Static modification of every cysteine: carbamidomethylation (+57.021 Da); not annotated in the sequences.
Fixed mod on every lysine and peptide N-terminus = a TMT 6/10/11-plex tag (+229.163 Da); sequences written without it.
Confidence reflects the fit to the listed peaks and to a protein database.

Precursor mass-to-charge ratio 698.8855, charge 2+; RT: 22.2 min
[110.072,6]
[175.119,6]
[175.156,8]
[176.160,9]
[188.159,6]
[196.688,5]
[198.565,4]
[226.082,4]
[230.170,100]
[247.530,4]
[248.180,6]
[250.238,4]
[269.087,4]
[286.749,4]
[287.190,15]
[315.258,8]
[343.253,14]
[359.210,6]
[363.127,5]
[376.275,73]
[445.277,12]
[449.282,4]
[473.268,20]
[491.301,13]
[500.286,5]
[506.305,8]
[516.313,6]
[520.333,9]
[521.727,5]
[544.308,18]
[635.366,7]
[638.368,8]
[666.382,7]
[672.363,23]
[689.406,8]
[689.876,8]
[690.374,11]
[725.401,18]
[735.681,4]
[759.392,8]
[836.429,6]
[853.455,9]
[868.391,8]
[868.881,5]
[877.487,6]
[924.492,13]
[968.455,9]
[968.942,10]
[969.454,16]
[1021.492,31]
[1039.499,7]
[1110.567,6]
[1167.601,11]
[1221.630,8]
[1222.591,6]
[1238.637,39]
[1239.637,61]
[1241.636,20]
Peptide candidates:
  GWAQSFDK - 99%
Mods: only the fixed ones | Molecular formula: C59[13C]8H99N13[15N]2O17 | Theoretical neutral mass: 1395.7552 Da | Mass error: +0.9 ppm | Neutral mass: 1395.756 Da | Stretches of unproven order: none
Annotation: {"376.28": "y1", "491.30": "y2", "638.37": "y3", "725.40": "y4", "853.46": "y5", "924.49": "y6", "1110.57": "y7", "287.19": "b1", "473.27": "b2", "544.31": "b3", "672.36": "b4", "759.39": "b5", "1021.49": "b7", "836.43": "y5-NH3", "445.28": "a2", "516.31": "a3", "689.88": "prec-H2O^2", "690.37": "prec-NH3^2", "230.17": "cleaved tag"}

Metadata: Sample origin: Gallus gallus. Sample conditions: strain: specific-pathogen-free chicken; material: bursa of Fabricius; fraction: 5. Proteolytic enzyme: trypsin. Spectra from Q Exactive Plus, fragmentation method HCD.